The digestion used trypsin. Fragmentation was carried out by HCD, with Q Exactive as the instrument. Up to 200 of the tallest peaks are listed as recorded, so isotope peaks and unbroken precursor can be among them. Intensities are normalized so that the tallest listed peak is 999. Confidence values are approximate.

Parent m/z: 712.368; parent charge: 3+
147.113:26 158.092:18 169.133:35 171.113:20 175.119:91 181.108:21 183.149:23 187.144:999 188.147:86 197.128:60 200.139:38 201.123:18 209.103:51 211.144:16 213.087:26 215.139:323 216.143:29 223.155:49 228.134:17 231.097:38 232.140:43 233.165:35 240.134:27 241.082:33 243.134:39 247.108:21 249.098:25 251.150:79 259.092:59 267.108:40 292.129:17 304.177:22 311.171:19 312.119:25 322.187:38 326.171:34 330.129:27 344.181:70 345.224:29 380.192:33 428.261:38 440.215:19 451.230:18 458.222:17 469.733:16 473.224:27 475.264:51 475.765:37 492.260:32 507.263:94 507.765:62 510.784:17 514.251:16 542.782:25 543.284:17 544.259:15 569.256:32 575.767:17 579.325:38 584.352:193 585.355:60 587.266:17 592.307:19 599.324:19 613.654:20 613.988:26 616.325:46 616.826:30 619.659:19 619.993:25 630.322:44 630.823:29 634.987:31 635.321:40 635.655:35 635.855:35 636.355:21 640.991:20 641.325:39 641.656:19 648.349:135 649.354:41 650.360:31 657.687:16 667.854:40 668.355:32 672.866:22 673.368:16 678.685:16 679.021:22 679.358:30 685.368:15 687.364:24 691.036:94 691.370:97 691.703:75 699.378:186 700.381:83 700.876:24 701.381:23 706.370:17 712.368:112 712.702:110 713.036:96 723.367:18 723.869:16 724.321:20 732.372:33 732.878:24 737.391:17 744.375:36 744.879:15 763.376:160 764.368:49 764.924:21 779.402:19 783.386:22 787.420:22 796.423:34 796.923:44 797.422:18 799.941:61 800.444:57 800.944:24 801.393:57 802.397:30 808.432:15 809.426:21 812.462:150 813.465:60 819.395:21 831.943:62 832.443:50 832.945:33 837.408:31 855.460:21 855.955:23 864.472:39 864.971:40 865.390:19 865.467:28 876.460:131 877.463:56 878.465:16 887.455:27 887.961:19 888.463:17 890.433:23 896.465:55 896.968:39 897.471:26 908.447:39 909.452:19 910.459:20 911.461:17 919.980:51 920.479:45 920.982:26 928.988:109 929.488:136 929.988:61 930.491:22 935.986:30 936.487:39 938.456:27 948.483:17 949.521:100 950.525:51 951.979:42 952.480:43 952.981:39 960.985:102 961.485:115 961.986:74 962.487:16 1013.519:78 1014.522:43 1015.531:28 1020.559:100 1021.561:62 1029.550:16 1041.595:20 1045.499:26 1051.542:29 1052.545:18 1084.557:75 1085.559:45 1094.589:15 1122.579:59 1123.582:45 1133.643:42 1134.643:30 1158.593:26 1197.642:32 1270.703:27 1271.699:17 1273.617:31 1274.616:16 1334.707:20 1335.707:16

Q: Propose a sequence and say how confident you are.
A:
1. TLEEAKEHLAHLDGVM(ox)IGR	very strong

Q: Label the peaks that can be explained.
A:
158.092 y1-NH3
171.113 internal IG
175.119 y1
181.108 internal AH-CO
187.144 a2
188.147 a2 isotope
197.128 b2-H2O
200.139 internal AK
209.103 internal AH
215.139 b2
216.143 b2 isotope
223.155 internal HL-CO
231.097 internal EE-CO
232.140 y2
241.082 internal EE-H2O
243.134 internal LE
249.098 internal EH-H2O
251.150 internal HL
259.092 internal EE
267.108 internal EH
312.119 internal EEA-H2O
322.187 internal HLA
326.171 b3-H2O
330.129 internal EEA
344.181 b3
345.224 y3
380.192 internal EHL
428.261 y4-CH4SO
451.230 internal EHLA
458.222 internal EEAK
469.733 b8++
473.224 b4
475.264 y9-CH4SO++
475.765 y9-CH4SO++ isotope
492.260 y4
507.263 y9++
507.765 y9++ isotope
510.784 y10-CH4SO++
542.782 y10++
543.284 y10++ isotope
544.259 b5
584.352 y6-CH4SO
585.355 y6-CH4SO isotope
599.324 y11++
630.322 b11++
630.823 b11++ isotope
635.855 y12-CH4SO++
636.355 y12-CH4SO++ isotope
640.991 y17+++
641.325 y17+++ isotope
641.656 y17+++ 2nd isotope
648.349 y6
649.354 y6 isotope
650.360 y6 2nd isotope
667.854 y12++
668.355 y12++ isotope
678.685 y18+++
679.021 y18+++ isotope
679.358 y18+++ 2nd isotope
691.036 precursor-CH4SO+++
691.370 precursor-CH4SO+++ isotope
691.703 precursor-CH4SO+++ 2nd isotope
699.378 y7-CH4SO
700.381 y7-CH4SO isotope
701.381 y7-CH4SO 2nd isotope
706.370 precursor-H2O+++
712.368 precursor+++
712.702 precursor+++ isotope
713.036 precursor+++ 2nd isotope
723.367 y13-H2O++
723.869 y13-H2O++ isotope
732.372 y13++
732.878 y13++ isotope
744.375 b13++
744.879 b13++ isotope
763.376 y7
764.368 b14-NH3++
783.386 b7-H2O
787.420 y14-H2O++
796.423 y14++
796.923 y14++ isotope
797.422 y14++ 2nd isotope
799.941 y15-CH4SO++
800.444 y15-CH4SO++ isotope
800.944 y15-CH4SO++ 2nd isotope
801.393 b7
802.397 b7 isotope
812.462 y8-CH4SO
813.465 y8-CH4SO isotope
831.943 y15++
832.443 y15++ isotope
832.945 y15++ 2nd isotope
876.460 y8
877.463 y8 isotope
878.465 y8 2nd isotope
887.455 y16-H2O++
887.961 y16-H2O++ isotope
888.463 y16-H2O++ 2nd isotope
896.465 y16++
896.968 y16++ isotope
897.471 y16++ 2nd isotope
910.459 a8
911.461 a8 isotope
928.988 y17-CH4SO++
929.488 y17-CH4SO++ isotope
929.988 y17-CH4SO++ 2nd isotope
930.491 y17-CH4SO++ 3rd isotope
938.456 b8
949.521 y9-CH4SO
950.525 y9-CH4SO isotope
951.979 y17-H2O++
952.480 y17-H2O++ isotope
952.981 y17-H2O++ 2nd isotope
960.985 y17++
961.485 y17++ isotope
961.986 y17++ 2nd isotope
962.487 y17++ 3rd isotope
1013.519 y9
1014.522 y9 isotope
1015.531 y9 2nd isotope
1020.559 y10-CH4SO
1021.561 y10-CH4SO isotope
1051.542 b9
1052.545 b9 isotope
1084.557 y10
1085.559 y10 isotope
1094.589 a10
1122.579 b10
1123.582 b10 isotope
1133.643 y11-CH4SO
1134.643 y11-CH4SO isotope
1197.642 y11
1270.703 y12-CH4SO
1271.699 y12-CH4SO isotope
1334.707 y12
1335.707 y12 isotope